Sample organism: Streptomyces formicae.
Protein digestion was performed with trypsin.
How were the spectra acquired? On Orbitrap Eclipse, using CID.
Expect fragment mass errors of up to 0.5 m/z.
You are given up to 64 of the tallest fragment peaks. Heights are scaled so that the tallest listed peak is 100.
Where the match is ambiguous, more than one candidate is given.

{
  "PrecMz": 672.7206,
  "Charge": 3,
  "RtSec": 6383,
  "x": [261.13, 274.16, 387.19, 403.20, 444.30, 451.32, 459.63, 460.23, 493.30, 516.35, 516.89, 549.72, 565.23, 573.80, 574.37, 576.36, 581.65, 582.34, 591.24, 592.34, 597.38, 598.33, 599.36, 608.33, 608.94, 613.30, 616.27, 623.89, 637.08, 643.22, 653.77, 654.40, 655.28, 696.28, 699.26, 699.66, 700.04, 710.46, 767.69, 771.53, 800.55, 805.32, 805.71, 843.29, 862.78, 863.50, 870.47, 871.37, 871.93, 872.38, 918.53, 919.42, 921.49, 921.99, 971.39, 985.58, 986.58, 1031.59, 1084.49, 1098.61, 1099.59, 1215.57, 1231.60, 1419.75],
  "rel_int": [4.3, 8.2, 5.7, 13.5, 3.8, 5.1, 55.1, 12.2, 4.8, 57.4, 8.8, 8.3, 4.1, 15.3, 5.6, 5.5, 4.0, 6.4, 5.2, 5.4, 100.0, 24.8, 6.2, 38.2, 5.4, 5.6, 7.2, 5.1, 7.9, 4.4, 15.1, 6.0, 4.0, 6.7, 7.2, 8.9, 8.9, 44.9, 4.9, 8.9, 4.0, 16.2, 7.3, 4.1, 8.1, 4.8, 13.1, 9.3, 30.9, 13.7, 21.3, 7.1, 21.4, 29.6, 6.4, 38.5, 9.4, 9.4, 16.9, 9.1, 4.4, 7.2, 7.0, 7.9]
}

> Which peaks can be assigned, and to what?
274.16 [y2 +VR], 387.19 [y3 +L], 597.38 [y5 +PL], 710.46 [y6 +I], 870.47 [y7 +C[Carbamidomethyl]], 985.58 [y8 +D], 493.30 [y8²⁺], 1098.61 [y9 +L], 549.72 [y9²⁺], 576.36 [b3 +[TMTpro]-ATV], 805.32 [b5 +ND], 403.20 [b5²⁺], 918.53 [b6 +L], 1031.59 [b7 +L], 516.35 [b7²⁺], 573.80 [b8²⁺ +D], 653.77 [b9²⁺ +C[Carbamidomethyl]], 1419.75 [b10 +I], 871.93 [b13²⁺ +PLL], 921.99 [b14²⁺ +V], 460.23 [b2-NH3 or b6²⁺], 598.33 [y5 13C], 871.37 [y7 13C], 919.42 [b6 13C], 986.58 [y8 13C], 1099.59 [y9 13C]

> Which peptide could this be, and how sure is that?
[TMTpro]-ATVNDLLDC[Carbamidomethyl]IPLLVR (0.99)